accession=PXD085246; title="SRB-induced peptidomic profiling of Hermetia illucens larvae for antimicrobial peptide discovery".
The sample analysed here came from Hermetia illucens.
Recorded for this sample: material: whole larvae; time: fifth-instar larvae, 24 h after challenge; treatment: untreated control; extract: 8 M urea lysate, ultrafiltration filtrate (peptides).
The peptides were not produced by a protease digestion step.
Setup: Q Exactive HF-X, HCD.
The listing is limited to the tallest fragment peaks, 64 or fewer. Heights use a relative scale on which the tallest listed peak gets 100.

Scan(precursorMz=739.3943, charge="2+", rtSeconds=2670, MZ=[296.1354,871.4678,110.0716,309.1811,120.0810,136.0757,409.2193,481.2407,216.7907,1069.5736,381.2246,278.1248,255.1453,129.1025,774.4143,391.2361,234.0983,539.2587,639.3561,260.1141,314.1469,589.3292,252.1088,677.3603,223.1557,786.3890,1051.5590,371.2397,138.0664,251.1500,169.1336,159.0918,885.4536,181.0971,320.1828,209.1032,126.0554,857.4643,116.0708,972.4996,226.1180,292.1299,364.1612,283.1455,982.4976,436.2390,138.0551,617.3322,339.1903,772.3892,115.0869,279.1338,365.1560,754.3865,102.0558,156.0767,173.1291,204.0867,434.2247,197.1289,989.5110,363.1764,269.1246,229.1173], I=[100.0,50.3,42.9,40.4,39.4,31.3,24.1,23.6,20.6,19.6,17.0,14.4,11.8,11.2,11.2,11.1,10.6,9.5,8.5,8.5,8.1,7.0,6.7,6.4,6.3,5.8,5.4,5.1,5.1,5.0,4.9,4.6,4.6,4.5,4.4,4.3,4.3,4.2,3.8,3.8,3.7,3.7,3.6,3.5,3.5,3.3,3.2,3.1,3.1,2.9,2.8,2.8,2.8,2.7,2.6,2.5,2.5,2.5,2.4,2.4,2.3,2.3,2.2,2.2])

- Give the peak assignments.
  255.1453 = y2 +HV, 481.2407 = y4 +PE, 677.3603 = y6 +PV, 774.4143 = y7 +P, 871.4678 = y8 +P, 436.2390 = y8++, 1069.5736 = y10 +PT, 296.1354 = b3 +GTH, 409.2193 = b4 +I, 1051.5590 = y10-H2O, 278.1248 = b3-H2O, 381.2246 = a4, 169.1336 = internal-PV-CO, 197.1289 = internal-PV, 223.1557 = internal-HI-CO, 251.1500 = internal-HI, 364.1612 = internal-PEH, 391.2361 = internal-PPPV, 617.3322 = internal-PPPVPE, 102.0558 = Imm-E, 110.0716 = Imm-H

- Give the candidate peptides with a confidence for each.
  GTHIPTPPPVPEHV
Certainty: 99%

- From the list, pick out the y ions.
  y2, y4, y6, y7, y8 and y10.